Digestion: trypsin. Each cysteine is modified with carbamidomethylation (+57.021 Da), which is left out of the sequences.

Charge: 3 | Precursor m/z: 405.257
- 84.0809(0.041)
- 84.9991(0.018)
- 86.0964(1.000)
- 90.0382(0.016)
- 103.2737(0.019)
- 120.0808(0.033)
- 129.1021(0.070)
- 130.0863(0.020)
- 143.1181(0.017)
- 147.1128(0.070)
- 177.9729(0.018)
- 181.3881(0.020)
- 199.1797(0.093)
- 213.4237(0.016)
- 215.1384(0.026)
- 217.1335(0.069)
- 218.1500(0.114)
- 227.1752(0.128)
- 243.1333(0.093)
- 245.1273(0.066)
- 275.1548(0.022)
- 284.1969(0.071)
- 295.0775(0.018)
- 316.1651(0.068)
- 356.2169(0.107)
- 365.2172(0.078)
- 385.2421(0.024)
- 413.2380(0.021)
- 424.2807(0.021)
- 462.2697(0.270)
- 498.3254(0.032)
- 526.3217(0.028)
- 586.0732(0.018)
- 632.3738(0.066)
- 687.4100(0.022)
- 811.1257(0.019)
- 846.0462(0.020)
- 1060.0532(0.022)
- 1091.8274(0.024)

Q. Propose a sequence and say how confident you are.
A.
1. LLELLGLPFAK | 99%

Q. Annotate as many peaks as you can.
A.
m/z 84.0809: immonium K-NH3
m/z 86.0964: immonium L/I
m/z 120.0808: immonium F
m/z 129.1021: y1-H2O
m/z 130.0863: y1-NH3
m/z 147.1128: y1
m/z 199.1797: a2
m/z 215.1384: int(LE-CO)
m/z 217.1335: int(PF-CO)
m/z 218.1500: y2
m/z 227.1752: b2
m/z 243.1333: int(LE)
m/z 245.1273: int(PF)
m/z 284.1969: int(LLG)
m/z 316.1651: int(PFA)
m/z 356.2169: b3
m/z 365.2172: y3
m/z 413.2380: int(ELLG)
m/z 462.2697: y4
m/z 632.3738: y6